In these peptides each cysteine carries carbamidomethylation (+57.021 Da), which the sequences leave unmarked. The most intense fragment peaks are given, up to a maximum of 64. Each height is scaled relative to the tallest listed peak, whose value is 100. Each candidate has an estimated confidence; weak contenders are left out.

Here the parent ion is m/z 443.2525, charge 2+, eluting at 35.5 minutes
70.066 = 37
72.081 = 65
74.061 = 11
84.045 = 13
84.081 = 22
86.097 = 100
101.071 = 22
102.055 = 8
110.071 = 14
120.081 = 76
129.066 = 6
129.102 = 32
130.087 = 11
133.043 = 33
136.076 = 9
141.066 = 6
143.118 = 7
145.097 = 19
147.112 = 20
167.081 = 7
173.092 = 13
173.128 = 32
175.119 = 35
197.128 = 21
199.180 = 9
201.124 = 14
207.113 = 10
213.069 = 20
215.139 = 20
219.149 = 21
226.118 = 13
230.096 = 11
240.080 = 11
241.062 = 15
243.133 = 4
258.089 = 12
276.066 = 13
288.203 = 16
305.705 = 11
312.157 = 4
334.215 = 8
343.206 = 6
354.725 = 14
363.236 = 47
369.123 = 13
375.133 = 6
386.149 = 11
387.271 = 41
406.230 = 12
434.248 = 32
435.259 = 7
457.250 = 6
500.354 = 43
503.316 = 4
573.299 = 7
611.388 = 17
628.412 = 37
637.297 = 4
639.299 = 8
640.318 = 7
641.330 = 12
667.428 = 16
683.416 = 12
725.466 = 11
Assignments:
175.12 → y1
288.20 → y2
387.27 → y3
500.35 → y4
628.41 → y5
725.47 → y6
363.24 → y6++
258.09 → b2
386.15 → b3
611.39 → y5-NH3
354.73 → y6-NH3++
240.08 → b2-H2O
369.12 → b3-NH3
133.04 → a1
230.10 → a2
434.25 → p-H2O++
226.12 → int PQ
70.07 → imm. P
72.08 → imm. V
84.05 → imm. Q-NH3
86.10 → imm. L/I
101.07 → imm. Q
What it could be:
1) CPQIVIR - 99%
Chemical formula: C38H68N12O10S; Matched intensity: 53%; Cleavages seen: 6 of 6; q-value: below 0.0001

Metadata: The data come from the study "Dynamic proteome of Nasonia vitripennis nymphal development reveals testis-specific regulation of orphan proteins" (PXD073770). Taxonomy: Nasonia vitripennis. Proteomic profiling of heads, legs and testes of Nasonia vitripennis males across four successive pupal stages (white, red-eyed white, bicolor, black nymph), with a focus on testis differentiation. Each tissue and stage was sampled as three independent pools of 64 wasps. Proteins were digested with trypsin. Spectrometer: Q Exactive HF.